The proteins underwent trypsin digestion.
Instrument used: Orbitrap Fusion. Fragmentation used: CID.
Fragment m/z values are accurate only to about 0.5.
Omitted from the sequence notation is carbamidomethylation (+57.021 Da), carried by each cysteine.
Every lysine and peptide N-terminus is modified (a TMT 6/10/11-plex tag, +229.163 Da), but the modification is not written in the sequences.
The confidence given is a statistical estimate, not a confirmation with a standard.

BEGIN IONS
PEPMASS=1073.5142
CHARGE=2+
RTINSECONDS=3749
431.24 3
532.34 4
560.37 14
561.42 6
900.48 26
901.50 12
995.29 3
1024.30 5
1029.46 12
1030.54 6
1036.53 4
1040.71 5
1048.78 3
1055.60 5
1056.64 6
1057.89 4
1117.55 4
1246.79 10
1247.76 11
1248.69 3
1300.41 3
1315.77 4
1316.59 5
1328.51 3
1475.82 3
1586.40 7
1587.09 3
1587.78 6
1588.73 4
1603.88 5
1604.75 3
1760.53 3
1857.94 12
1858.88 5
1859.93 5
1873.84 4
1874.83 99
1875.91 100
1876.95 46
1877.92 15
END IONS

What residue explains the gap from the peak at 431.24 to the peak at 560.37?
For a gap of 129.13, the match is glutamate (E), with residue mass 129.04.

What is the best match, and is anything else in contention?
NSEPQDEGELFQGVDPR - 0.99

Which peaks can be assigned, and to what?
431.24 [b2], 532.34 [a3], 560.37 [b3], 561.42 [b3 13C], 900.48 [b6], 901.50 [b6 13C], 1029.46 [b7], 1030.54 [b7 13C], 1117.55 [y10], 1246.79 [y11], 1328.51 [b10], 1475.82 [b11], 1603.88 [b12], 1604.75 [b12 13C], 1857.94 [b15-NH3], 1858.88 [b15-NH3 13C], 1874.83 [b15], 1875.91 [b15 13C]